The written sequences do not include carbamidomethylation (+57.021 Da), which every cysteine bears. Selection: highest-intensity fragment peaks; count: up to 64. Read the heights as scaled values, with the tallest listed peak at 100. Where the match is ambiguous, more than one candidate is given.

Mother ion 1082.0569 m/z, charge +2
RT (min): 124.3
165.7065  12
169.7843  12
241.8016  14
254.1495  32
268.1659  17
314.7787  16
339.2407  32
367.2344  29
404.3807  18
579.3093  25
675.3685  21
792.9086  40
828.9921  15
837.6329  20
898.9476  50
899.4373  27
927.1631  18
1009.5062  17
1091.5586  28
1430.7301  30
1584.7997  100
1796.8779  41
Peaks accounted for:
| m/z | ion |
|---|---|
| 675.3685 | y5 |
| 1091.5586 | y9 |
| 1430.7301 | y12 |
| 1584.7997 | y14 |
| 792.9086 | y14++ |
| 1796.8779 | y16 |
| 898.9476 | y16++ |
| 254.1495 | b3 |
| 367.2344 | b4 |
| 579.3093 | b6 |
| 339.2407 | a4 |
| 268.1659 | int PGI |
Candidate: VPGIPDPGPEISLTDVCQLR (confidence 90%)
Mods: only the fixed ones
Theoretical neutral mass: 2162.1042 Da
Intensity explained: 72%
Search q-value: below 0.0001
Protein match: KICSTOR complex protein SZT2 (SZT2, Q5T011)
Position in protein: 1405-1424
Organism: Homo sapiens
Measured neutral mass: 2162.099 Da

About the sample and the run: The sample derives from Homo sapiens. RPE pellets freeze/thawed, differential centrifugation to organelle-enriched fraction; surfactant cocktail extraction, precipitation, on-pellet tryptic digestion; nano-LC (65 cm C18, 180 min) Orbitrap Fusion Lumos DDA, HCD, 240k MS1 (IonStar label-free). The sample was digested using trypsin. Source instrument: Orbitrap Fusion Lumos.